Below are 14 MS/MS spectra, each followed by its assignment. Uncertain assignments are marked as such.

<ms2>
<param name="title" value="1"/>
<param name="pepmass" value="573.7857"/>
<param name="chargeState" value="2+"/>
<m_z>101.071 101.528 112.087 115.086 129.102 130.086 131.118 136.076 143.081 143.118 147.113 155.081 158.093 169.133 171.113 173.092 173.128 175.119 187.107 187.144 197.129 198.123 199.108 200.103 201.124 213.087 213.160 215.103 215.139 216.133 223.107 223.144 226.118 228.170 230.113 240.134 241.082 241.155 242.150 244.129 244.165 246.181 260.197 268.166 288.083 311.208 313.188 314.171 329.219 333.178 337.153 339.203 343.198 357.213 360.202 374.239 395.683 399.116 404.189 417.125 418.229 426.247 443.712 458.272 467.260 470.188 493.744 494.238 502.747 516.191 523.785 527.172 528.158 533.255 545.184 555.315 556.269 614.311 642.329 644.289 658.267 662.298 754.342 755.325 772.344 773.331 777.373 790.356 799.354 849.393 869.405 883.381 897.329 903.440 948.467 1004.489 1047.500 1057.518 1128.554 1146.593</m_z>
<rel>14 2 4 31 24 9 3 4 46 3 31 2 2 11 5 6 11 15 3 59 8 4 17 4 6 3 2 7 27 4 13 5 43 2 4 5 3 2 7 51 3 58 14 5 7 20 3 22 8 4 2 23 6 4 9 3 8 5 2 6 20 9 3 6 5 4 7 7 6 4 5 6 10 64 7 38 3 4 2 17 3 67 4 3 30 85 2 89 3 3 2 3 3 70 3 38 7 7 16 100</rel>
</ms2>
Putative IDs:
1. AATLQEN[+0.9840]GDVK (secure)
Backbone bonds with an ion: 8 of 10 | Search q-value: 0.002
Ion assignments:
y_1	147.113
y_2	246.181
y_4	418.229
y_5	533.255
y_6	662.298
y_7	790.356
y_7(2+)	395.683
y_8	903.440
y_9	1004.489
y_9(2+)	502.747
b_2	143.081
b_3	244.129
b_4	357.213
b_6	614.311
y_1-H2O	129.102
y_1-NH3	130.086
y_2-H2O	228.170
y_3-H2O	343.198
y_6-H2O	644.289
y_7-H2O	772.344
y_7-NH3	773.331
y_8-NH3(2+)	443.712
y_9-H2O(2+)	493.744
y_9-NH3(2+)	494.238
y_10-H2O	1057.518
b_3-H2O	226.118
b_4-H2O	339.203
b_5-H2O	467.260
b_9-H2O	883.381
a_2	115.086
a_3	216.133
a_4	329.219
internal AT-H2O	155.081
internal AT	173.092
internal DV-CO	187.107
internal TL-CO	187.144
internal TL-H2O	197.129
internal DV	215.103
internal TL	215.139
internal LQ	242.150
internal N[+0.9840]GD	288.083
internal EN[+0.9840]GD	417.125
Q immonium	101.071

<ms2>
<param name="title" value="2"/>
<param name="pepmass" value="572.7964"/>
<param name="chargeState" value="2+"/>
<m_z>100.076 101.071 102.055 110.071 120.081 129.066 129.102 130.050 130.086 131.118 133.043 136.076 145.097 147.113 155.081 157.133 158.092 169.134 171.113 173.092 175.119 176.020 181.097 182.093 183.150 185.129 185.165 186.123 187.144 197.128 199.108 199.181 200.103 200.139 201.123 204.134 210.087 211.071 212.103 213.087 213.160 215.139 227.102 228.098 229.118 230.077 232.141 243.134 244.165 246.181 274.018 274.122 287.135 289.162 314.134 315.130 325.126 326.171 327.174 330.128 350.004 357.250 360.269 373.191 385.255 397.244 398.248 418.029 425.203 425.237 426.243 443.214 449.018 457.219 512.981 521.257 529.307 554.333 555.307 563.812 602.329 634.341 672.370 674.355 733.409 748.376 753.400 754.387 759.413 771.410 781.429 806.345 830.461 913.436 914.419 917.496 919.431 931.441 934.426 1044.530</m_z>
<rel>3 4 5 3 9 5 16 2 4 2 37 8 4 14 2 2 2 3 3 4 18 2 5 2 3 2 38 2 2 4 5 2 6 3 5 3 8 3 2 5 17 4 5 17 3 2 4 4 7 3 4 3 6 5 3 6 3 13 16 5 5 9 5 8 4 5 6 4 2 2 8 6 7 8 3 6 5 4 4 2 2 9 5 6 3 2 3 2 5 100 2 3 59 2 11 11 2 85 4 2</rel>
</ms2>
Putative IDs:
1. [+42.0106]-NASPVISDATK (uncertain)
Ion assignments:
y_1	147.113
y_5	521.257
y_6	634.341
y_7	733.409
y_8	830.461
y_9	917.496
b_2	228.098
b_3	315.130
y_1-H2O	129.102
y_1-NH3	130.086
b_2-H2O	210.087
b_2-NH3	211.071
a_1	129.066
a_2	200.103
a_3	287.135

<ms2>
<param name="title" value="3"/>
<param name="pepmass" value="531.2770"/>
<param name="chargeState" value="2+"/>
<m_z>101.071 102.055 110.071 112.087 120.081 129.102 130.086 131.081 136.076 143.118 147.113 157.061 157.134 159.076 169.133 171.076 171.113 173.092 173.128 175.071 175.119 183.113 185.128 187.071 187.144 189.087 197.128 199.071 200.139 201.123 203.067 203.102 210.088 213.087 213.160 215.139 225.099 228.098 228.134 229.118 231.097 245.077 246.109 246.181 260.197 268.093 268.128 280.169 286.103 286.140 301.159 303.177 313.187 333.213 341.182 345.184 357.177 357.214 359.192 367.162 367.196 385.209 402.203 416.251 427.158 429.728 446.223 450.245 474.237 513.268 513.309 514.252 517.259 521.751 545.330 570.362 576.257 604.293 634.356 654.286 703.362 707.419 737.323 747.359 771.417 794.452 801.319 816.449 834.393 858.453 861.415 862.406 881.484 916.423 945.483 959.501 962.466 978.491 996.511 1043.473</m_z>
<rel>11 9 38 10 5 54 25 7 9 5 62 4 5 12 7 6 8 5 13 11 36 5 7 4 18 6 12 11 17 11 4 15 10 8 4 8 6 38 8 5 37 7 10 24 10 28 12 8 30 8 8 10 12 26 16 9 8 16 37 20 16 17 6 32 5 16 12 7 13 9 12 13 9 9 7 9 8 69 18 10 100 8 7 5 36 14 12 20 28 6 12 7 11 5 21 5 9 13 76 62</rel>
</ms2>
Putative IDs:
1. GSTIVSASPDK (secure)
Backbone bonds with an ion: 7 of 10 | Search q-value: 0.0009
Ion assignments:
y_1	147.113
y_4	446.223
y_5	517.259
y_6	604.293
y_8	816.449
b_3	246.109
b_4	359.192
b_8	703.362
y_1-H2O	129.102
y_1-NH3	130.086
y_9-H2O(2+)	450.245
b_3-H2O	228.098
b_4-H2O	341.182

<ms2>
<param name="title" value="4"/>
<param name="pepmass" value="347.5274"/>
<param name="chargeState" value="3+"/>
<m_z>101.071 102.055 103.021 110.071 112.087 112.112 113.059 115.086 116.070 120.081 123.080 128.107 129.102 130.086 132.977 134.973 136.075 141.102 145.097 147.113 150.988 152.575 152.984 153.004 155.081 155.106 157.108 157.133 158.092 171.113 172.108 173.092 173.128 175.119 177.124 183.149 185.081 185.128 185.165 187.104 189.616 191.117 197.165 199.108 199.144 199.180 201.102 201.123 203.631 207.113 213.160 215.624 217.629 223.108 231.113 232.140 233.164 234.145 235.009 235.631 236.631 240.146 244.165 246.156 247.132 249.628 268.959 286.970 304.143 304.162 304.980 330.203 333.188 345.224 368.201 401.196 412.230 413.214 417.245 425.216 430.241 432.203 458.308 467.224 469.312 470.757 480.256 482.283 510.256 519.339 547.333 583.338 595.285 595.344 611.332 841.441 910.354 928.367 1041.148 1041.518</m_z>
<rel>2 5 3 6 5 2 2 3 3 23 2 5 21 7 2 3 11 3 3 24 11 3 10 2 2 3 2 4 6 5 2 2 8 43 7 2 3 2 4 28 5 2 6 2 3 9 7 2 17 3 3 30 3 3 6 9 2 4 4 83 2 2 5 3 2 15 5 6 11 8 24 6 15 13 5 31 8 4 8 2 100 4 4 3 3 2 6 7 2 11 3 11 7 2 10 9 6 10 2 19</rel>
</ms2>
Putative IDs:
1. M[+15.9949]RPPLPTGR (secure)
Backbone bonds with an ion: 7 of 8 | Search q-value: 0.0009
Ion assignments:
y_1	175.119
y_2	232.140
y_3	333.188
y_4	430.241
y_4(2+)	215.624
b_2	304.143
b_2(2+)	152.575
b_3	401.196
b_3(2+)	201.102
b_4(2+)	249.628
b_5	611.332
y_1-H2O	157.108
y_1-NH3	158.092
y_4-H2O	412.230
y_4-NH3	413.214
y_4-NH3(2+)	207.113
b_2-CH4SO	240.146
b_5-CH4SO	547.333
b_8-NH3(2+)	425.216
a_5	583.338
R-NH3 immonium	112.087

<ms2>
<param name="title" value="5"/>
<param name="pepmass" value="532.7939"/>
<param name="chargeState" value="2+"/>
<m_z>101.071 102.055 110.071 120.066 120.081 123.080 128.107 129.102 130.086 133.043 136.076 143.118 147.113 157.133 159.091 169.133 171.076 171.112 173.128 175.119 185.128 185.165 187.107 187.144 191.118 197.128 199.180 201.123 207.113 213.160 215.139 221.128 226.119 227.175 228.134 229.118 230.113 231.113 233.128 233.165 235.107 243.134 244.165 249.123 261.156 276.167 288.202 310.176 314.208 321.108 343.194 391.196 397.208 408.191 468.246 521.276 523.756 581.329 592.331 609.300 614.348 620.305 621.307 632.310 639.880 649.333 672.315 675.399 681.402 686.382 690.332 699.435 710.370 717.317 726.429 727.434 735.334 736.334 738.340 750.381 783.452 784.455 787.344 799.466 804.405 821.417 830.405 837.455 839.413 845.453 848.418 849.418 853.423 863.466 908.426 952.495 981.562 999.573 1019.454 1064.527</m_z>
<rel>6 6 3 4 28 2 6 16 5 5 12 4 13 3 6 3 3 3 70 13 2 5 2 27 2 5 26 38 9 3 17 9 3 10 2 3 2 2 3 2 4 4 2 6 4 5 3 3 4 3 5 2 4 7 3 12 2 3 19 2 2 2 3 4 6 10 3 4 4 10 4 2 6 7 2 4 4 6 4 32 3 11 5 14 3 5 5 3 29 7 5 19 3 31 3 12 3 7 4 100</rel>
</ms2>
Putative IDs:
1. SILTQIM[+15.9949]NK at M+1 (secure)
Backbone bonds with an ion: 7 of 8 | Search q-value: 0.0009
Ion assignments:
y_1	147.113
y_2	261.156
y_3	408.191
y_4	521.276
y_5	649.333
y_6	750.381
y_7	863.466
b_2	201.123
b_3	314.208
y_1-H2O	129.102
y_1-NH3	130.086
y_5-NH3	632.310
y_6-CH4SO	686.382
y_7-CH4SO	799.466
y_7-H2O	845.453
a_2	173.128
Q immonium	101.071

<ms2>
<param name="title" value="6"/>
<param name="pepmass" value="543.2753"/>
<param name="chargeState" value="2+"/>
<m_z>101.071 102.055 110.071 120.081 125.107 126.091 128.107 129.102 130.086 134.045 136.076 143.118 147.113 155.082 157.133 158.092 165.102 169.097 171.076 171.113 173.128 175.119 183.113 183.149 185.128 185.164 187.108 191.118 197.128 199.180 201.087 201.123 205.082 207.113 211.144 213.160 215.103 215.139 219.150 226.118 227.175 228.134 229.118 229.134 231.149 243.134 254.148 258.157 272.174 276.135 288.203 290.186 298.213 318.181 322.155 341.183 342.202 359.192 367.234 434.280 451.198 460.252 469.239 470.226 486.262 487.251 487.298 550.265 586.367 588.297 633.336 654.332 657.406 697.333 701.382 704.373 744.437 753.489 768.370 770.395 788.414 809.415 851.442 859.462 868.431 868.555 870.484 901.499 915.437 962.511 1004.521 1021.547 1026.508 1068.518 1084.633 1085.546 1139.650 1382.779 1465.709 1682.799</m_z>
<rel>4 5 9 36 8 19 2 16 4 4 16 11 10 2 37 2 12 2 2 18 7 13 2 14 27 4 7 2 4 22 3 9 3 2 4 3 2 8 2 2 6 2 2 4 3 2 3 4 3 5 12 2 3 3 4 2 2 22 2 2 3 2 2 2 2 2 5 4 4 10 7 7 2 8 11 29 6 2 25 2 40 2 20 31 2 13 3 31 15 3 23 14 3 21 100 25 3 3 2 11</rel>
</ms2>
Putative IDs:
1. [+42.0106]-KFAFVEM[+15.9949]R (uncertain)
Ion assignments:
y_1	175.119
y_2	322.155
y_3	451.198
y_4	550.265
y_5	697.333
y_6	768.370
y_7	915.437
b_1	171.113
b_2	318.181
y_1-NH3	158.092
y_2-CH4SO	258.157
y_5-CH4SO	633.336
y_6-CH4SO	704.373
y_7-CH4SO	851.442
a_1	143.118
a_2	290.186
p	1085.546
E immonium	102.055
F immonium	120.081

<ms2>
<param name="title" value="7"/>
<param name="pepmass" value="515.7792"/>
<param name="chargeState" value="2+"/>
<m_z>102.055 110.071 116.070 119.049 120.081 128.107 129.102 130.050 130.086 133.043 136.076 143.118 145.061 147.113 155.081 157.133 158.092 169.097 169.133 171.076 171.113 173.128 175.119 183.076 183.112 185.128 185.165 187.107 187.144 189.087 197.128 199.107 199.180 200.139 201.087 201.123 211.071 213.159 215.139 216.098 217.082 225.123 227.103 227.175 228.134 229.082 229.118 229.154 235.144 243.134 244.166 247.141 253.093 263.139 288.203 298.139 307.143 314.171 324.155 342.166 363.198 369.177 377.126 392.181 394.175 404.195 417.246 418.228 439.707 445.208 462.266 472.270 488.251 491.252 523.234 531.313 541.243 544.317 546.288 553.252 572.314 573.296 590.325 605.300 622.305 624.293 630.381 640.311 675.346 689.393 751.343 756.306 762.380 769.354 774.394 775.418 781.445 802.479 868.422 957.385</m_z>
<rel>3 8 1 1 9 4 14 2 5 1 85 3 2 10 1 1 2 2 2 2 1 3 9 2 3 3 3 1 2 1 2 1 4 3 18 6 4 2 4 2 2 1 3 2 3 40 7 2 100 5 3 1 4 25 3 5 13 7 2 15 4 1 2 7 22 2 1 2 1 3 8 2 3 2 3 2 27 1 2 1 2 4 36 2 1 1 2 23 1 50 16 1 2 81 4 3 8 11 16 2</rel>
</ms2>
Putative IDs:
1. [+42.0106]-DALVQVTSR (uncertain)
Ion assignments:
y_1	175.119
y_3	363.198
y_4	462.266
y_5	590.325
y_6	689.393
y_7	802.479
b_2	229.082
b_3	342.166
y_1-NH3	158.092
y_5-H2O	572.314
y_5-NH3	573.296
b_2-H2O	211.071
b_3-H2O	324.155
a_1	130.050
a_2	201.087
a_3	314.171

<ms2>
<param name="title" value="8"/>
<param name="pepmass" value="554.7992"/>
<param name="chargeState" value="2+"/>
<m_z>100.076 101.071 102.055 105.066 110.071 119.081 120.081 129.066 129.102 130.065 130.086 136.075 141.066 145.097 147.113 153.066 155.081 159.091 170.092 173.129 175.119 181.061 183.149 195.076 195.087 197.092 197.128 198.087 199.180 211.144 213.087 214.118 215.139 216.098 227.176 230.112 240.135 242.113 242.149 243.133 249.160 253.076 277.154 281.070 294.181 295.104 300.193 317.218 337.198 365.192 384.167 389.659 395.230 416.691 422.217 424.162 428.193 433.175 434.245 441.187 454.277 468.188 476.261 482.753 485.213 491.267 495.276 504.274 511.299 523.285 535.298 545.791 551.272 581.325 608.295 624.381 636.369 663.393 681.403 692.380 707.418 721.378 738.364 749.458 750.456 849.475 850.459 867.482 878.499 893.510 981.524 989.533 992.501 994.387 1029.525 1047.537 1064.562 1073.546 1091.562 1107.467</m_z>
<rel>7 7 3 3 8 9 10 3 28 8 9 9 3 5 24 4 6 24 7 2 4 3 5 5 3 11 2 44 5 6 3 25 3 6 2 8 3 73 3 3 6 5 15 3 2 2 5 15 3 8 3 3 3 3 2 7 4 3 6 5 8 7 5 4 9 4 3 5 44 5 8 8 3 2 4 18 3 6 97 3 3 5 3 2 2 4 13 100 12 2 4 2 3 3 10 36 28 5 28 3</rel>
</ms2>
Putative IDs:
1. [+26.0157]-TNWGIGHGLK (favoured)
Ion assignments:
y_1	147.113
y_3	317.218
y_4	454.277
y_5	511.299
y_6	624.381
y_7	681.403
y_8	867.482
y_8(2+)	434.245
y_9	981.524
y_9(2+)	491.267
b_2	242.113
b_3	428.193
b_4	485.213
y_1-H2O	129.102
y_1-NH3	130.086
y_3-NH3	300.193
y_8-NH3	850.459
y_9-NH3(2+)	482.753
b_4-NH3	468.188
b_8-NH3(2+)	416.691
a_1	100.076
a_2	214.118
p-H2O(2+)	545.791
internal GH	195.087
internal GIGH	365.192
H immonium	110.071
W immonium	159.091

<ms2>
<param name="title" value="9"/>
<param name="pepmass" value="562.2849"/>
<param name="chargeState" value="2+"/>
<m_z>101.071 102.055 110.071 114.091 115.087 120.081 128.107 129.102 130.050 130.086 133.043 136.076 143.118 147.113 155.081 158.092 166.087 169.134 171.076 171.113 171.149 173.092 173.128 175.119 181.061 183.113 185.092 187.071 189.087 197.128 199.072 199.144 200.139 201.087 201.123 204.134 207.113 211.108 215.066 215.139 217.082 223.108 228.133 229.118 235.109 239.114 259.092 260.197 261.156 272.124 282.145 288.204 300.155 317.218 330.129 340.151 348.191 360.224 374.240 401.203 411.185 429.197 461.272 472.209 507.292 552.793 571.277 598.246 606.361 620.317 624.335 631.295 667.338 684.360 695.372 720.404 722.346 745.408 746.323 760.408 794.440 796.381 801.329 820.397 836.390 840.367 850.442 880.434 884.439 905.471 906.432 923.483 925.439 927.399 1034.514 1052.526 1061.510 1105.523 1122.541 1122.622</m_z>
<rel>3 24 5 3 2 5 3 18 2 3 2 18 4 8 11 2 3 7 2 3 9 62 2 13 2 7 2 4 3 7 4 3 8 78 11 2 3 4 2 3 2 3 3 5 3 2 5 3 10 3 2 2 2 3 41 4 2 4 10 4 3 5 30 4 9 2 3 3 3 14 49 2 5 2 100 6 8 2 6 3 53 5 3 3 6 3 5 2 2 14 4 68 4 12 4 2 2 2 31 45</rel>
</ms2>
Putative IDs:
1. AEEVAYSGGLK (favoured)
Ion assignments:
y_1	147.113
y_2	260.197
y_3	317.218
y_4	374.240
y_5	461.272
y_6	624.335
y_7	695.372
y_7(2+)	348.191
y_8	794.440
y_9	923.483
y_10	1052.526
b_2	201.087
b_3	330.129
b_4	429.197
y_1-H2O	129.102
y_1-NH3	130.086
y_9-H2O	905.471
y_10-H2O	1034.514
b_4-H2O	411.185
a_2	173.092
a_4	401.203
internal VA-CO	143.118
internal VA	171.113
internal EV-CO	201.123
internal AY-CO	207.113
internal EV-H2O	211.108
internal GGL	228.133
internal EV	229.118
internal AY	235.109
internal EE	259.092
internal EVA-H2O	282.145
internal EVA	300.155
E immonium	102.055
Y immonium	136.076

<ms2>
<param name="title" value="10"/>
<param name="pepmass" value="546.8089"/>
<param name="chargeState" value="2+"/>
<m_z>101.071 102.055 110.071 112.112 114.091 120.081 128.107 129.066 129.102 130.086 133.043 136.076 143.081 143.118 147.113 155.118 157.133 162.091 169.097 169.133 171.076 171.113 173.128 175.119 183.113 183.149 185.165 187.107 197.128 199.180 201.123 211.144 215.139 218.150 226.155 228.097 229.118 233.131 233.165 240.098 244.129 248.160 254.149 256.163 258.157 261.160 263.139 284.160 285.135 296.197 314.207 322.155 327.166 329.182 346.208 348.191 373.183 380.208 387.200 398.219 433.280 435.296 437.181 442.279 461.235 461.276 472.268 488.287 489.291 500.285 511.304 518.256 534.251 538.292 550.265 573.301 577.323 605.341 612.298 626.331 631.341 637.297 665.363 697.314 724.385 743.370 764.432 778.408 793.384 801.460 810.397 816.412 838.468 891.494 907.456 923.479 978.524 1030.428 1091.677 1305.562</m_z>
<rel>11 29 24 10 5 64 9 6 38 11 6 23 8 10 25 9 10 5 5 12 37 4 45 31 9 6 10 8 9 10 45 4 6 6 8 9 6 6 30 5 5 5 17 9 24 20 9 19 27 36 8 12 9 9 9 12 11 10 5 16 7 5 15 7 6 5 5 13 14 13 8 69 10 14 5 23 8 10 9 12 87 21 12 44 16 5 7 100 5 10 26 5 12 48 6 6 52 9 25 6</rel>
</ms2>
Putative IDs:
1. LSLFLGDQAK at M+1 (secure)
Backbone bonds with an ion: 9 of 9 | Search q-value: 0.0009
Ion assignments:
y_1	147.113
y_2	218.150
y_3	346.208
y_4	461.235
y_5	518.256
y_6	631.341
y_7	778.408
y_8	891.494
y_9	978.524
b_2	201.123
b_3	314.207
b_4	461.276
y_1-H2O	129.102
y_1-NH3	130.086
y_3-NH3	329.182
b_2-H2O	183.113
b_3-H2O	296.197
a_2	173.128
a_4	433.280
internal SLF	348.191
Q immonium	101.071
F immonium	120.081

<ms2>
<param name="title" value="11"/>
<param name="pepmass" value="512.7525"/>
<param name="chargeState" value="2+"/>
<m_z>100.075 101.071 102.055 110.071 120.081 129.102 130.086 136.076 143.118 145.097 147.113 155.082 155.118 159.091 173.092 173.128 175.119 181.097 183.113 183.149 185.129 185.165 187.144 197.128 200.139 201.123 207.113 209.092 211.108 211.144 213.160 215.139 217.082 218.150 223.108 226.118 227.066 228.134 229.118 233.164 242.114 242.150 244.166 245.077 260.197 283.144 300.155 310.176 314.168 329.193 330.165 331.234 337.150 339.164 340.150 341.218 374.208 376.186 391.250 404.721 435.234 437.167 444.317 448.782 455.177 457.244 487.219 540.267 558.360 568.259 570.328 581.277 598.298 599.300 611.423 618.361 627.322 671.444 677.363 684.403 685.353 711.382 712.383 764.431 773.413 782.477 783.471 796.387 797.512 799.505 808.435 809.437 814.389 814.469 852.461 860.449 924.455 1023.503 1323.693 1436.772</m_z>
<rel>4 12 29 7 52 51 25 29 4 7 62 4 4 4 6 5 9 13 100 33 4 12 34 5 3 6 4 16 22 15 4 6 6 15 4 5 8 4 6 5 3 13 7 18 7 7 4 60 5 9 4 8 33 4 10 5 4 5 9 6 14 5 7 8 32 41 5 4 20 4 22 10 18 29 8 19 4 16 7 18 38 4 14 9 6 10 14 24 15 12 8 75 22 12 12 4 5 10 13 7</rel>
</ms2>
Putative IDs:
1. EVE[-18.0106]DLFYK (uncertain)
2. E[-18.0106]VEDLFYK (outside chance)
The doubt is over which residue is modified.
Ion assignments, taking the likeliest candidate:
y_1	147.113
y_2	310.176
y_3	457.244
y_4	570.328
y_5	685.353
y_6	796.387
b_2	229.118
b_3	340.150
b_4	455.177
b_5	568.259
y_1-H2O	129.102
y_1-NH3	130.086
b_2-H2O	211.108
b_4-H2O	437.167
a_1	102.055
a_2	201.123
a_5	540.267
internal DLF	376.186
internal E[-18.0106]DLF	487.219
F immonium	120.081
Y immonium	136.076

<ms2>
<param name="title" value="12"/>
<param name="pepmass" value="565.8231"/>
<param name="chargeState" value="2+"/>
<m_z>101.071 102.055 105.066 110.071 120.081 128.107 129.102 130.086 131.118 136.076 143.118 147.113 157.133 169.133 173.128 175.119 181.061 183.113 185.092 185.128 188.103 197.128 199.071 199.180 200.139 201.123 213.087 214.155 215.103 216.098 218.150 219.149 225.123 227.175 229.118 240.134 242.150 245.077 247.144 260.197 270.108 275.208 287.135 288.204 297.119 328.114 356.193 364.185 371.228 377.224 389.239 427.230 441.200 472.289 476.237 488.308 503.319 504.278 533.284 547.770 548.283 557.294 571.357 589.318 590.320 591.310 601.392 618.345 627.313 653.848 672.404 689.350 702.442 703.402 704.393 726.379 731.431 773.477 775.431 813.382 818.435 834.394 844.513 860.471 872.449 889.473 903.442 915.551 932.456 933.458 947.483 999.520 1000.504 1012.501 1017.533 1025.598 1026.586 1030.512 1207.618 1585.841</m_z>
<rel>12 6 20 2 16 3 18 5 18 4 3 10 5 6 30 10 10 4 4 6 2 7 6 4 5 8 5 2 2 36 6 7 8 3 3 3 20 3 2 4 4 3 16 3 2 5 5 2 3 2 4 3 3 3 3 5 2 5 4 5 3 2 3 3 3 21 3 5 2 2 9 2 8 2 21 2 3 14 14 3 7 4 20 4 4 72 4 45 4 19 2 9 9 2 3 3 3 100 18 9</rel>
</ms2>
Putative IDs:
1. SQAAATLVELK (favoured)
Ion assignments:
y_1	147.113
y_2	260.197
y_3	389.239
y_4	488.308
y_5	601.392
y_6	702.442
y_7	773.477
y_8	844.513
y_9	915.551
b_2	216.098
b_3	287.135
y_1-H2O	129.102
y_1-NH3	130.086
y_3-H2O	371.228
y_10-H2O	1025.598
y_10-NH3	1026.586
b_2-NH3	199.071
b_3-NH3	270.108
a_2	188.103
Q immonium	101.071
E immonium	102.055

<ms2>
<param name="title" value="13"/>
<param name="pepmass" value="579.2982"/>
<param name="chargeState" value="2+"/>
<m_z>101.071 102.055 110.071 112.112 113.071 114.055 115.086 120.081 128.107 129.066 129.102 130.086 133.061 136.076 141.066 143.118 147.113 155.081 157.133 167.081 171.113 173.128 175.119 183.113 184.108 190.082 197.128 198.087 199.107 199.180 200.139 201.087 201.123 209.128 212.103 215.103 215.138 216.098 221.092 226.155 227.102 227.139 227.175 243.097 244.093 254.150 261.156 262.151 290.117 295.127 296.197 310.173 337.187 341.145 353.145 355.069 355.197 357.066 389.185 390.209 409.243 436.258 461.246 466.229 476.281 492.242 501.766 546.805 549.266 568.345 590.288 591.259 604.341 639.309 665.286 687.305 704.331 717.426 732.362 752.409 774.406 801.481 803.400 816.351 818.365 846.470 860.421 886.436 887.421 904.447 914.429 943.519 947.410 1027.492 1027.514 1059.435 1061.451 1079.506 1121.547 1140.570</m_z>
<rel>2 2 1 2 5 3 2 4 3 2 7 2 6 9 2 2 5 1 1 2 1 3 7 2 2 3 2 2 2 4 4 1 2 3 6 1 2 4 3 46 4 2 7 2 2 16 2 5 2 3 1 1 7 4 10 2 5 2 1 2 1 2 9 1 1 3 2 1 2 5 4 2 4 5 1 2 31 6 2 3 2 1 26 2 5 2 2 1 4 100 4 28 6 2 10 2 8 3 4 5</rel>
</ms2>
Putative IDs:
1. [+26.0157]-NITVNEAQSR (probable)
Backbone bonds with an ion: 9 of 9 | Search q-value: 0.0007
Ion assignments:
y_1	175.119
y_2	262.151
y_3	390.209
y_4	461.246
y_5	590.288
y_6	704.331
y_7	803.400
y_8	904.447
b_1	141.066
b_2	254.150
b_3	355.197
y_6-NH3	687.305
y_8-H2O	886.436
y_8-NH3	887.421
b_3-H2O	337.187
b_4-H2O	436.258
a_1	113.071
a_2	226.155
internal TV-CO	173.128
internal TV-H2O	183.113
internal IT-H2O	197.128
internal QS-H2O	198.087
internal EA	201.087
internal TV	201.123
internal IT	215.138
internal QS	216.098
internal NE	244.093
Q immonium	101.071
E immonium	102.055

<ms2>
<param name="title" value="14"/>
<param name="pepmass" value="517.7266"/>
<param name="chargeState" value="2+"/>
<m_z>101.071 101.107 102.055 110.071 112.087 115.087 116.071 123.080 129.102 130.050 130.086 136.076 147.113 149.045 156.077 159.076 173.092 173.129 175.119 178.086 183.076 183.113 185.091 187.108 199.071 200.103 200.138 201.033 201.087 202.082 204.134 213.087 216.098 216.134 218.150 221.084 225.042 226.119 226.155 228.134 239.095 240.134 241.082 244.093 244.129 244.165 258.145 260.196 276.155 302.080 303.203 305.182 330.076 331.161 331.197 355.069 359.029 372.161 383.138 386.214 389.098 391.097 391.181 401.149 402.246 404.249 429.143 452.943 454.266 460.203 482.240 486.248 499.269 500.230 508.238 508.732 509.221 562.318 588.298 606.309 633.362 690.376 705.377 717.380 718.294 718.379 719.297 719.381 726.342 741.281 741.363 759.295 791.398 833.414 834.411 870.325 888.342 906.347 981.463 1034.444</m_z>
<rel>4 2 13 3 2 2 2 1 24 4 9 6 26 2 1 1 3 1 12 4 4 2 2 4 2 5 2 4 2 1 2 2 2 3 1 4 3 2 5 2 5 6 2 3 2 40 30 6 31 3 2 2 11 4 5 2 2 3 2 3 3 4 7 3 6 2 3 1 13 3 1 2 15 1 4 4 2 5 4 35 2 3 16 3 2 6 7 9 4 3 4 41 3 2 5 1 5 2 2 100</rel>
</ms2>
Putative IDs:
1. C[+39.9949]GEVSKDEK (favoured)
Ion assignments:
y_1	147.113
y_2	276.155
y_3	391.181
y_5	606.309
y_6	705.377
b_2	201.033
b_3	330.076
b_4	429.143
b_7	759.295
b_8	888.342
y_1-H2O	129.102
y_1-NH3	130.086
y_2-H2O	258.145
y_5-H2O	588.298
b_7-H2O	741.281
b_8-H2O	870.325
a_3	302.080
a_4	401.149
p	1034.444
internal SKD	331.161
internal SKDE	460.203
K immonium	101.107
E immonium	102.055

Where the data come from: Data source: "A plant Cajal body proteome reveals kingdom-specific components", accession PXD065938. Sample: Nicotiana benthamiana. The study isolates plant Cajal bodies from Nicotiana benthamiana leaves by fluorescence-activated nuclei and particle sorting of coilin-GFP-labelled particles and profiles them by label-free proteomics against nuclear input and negative-control samples. TurboID proximity labelling with Cajal body proteins as baits, against free TurboID, complements the isolated proteome. The deposited runs are search-engine peak list partitions, each pooling spectra from all samples of one experiment. Digestion was done with trypsin. Processing: isotope clusters collapsed and converted to charge 1; other peaks left as measured.